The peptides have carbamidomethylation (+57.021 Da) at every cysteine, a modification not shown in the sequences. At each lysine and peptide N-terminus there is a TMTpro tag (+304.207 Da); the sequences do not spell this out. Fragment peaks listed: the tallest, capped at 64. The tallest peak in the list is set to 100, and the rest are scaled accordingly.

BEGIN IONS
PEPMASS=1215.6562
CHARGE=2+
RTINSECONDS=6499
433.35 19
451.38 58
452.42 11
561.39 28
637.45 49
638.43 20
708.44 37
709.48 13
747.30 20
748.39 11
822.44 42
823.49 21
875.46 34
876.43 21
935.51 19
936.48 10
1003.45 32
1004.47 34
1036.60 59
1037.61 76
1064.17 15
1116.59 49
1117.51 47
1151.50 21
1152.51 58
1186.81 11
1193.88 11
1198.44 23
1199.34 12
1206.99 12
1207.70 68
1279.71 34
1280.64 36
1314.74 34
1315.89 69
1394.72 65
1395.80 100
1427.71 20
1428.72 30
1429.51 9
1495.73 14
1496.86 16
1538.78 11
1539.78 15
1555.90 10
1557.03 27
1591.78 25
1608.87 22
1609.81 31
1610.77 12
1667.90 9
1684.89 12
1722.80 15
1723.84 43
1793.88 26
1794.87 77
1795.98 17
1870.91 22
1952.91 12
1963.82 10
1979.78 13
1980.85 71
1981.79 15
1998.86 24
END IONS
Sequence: QQWQQLYDTLNAWK
How sure: 99%
PTMs: only the fixed ones | Molecular formula: C100[13C]14H170N24[15N]4O30 | Theoretical neutral mass: 2429.2989 Da | Precursor mass error: -0.4 ppm | Source protein: Eukaryotic translation initiation factor 3 subunit M (EIF3M, Q7L2H7) | Location: 345-358 | Organism: Homo sapiens | Precursor neutral mass: 2429.298 Da | Order taken from the database: Q1-Q2
Annotated peaks:
- b1 or y1-H2O, 433.35
- y1, 451.38
- y1 iso1, 452.42
- b2, 561.39
- y2, 637.45
- y2 iso1, 638.43
- y3, 708.44
- y3 iso1, 709.48
- b3, 747.30
- b3 iso1, 748.39
- y4, 822.44
- y4 iso1, 823.49
- b4, 875.46
- b4 iso1, 876.43
- y5 or y12^2+, 935.51
- b5, 1003.45
- y6, 1036.60
- b6, 1116.59
- y7, 1151.50
- prec-H2O^2+, 1206.99
- b7, 1279.71
- y8, 1314.74
- b8, 1394.72
- y9, 1427.71
- b9, 1495.73
- b9 iso1, 1496.86
- y10-NH3, 1538.78
- y10, 1555.90
- b10-NH3, 1591.78
- b10, 1608.87
- b11, 1722.80
- b12, 1793.88

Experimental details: The origin of the sample is Homo sapiens. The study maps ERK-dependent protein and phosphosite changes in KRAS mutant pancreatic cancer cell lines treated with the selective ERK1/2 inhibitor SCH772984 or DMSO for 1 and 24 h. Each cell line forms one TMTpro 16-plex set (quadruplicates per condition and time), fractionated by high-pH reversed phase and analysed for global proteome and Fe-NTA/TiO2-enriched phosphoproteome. The sample: material: cultured cells; health: pancreatic ductal adenocarcinoma (KRAS mutant); extract: total peptides (global proteome); multiplexed conditions: SCH772984 1 uM vs vehicle (DMSO), 1 h and 24 h; fraction: 8. The protease here was trypsin. Measured on Orbitrap Fusion Lumos (CID). Fragment masses are of low resolution, good to about 0.5 m/z.